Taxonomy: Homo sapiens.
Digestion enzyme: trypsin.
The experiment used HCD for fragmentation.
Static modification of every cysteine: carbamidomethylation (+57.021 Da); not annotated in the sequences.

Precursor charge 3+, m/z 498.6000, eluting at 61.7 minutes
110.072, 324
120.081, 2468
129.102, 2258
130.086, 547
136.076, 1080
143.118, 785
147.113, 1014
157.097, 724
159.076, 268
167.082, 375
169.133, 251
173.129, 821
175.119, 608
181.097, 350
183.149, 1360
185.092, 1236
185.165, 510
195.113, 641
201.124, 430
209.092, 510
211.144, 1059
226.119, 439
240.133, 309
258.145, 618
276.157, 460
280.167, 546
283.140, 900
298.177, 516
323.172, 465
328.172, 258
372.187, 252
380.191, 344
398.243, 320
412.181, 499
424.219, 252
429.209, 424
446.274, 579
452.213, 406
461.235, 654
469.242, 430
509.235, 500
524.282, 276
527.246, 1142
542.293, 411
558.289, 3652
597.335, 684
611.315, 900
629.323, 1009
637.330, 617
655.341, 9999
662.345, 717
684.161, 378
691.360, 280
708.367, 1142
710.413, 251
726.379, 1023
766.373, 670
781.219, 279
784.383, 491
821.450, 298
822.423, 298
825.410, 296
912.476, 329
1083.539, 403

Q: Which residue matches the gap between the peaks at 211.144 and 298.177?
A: The observed gap, 87.033, agrees with the residue mass of serine (S), 87.032.

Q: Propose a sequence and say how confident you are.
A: LPSLGNKEPPGQEK, good, 90%

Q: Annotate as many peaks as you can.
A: 129.102 -> y1-H2O; 130.086 -> y1-NH3; 147.113 -> y1; 157.097 -> PS-CO internal; 167.082 -> PS-H2O internal; 173.129 -> SL-CO internal; 183.149 -> a2; 185.092 -> PS internal; 195.113 -> PP internal; 201.124 -> SL internal; 211.144 -> b2; 258.145 -> y2-H2O; 276.157 -> y2; 280.167 -> b3-H2O; 283.140 -> PGQ internal; 298.177 -> b3; 328.172 -> y6 2+; 372.187 -> NKE internal; 380.191 -> PPGQ internal; 412.181 -> PGQE internal; 429.209 -> GNKE internal; 461.235 -> y4; 469.242 -> NKEP internal; 509.235 -> PPGQE internal; 558.289 -> y5; 597.335 -> PSLGNK internal; 637.330 -> y6-H2O; 655.341 -> y6; 710.413 -> b7; 766.373 -> y7-H2O; 784.383 -> y7; 821.450 -> b8-H2O; 912.476 -> y8; 1083.539 -> y10